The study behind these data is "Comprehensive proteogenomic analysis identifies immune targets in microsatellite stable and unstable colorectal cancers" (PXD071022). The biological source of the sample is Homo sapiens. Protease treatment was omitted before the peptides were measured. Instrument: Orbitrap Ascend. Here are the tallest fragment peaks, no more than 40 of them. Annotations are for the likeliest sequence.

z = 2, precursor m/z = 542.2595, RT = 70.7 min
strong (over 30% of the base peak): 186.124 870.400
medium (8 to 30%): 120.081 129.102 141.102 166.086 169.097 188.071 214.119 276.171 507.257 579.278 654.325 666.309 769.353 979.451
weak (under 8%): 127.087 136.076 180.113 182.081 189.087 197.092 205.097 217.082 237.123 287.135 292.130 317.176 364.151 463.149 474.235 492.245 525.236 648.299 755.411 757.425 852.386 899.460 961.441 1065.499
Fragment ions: {"y1 +W": 205.097, "y2 +S": 292.130, "y4 +KS": 507.257, "y5 +F": 654.325, "y6 +D": 769.353, "y7 +T": 870.400, "b2 +NV": 214.119, "y7-H2O": 852.386, "b2-NH3": 197.092, "a2": 186.124, "int. TD-CO": 189.087, "int. TD": 217.082, "int. FK": 276.171, "int. TDF": 364.151, "int. TDFK": 492.245, "immonium F": 120.081}
ID: NVTDFKSSW
Chance of being right: 99%
Other possibilities: nothing close
Modifications: none; Elemental formula: C49H70N12O16; Precursor error: +1.1 ppm; Protein match: Nesprin-2 (SYNE2, Q8WXH0); Residues: 202-210; Taxon: Homo sapiens; Precursor neutral mass: 1082.504 Da; Residues the ladder does not order: N1-V2, K6-S7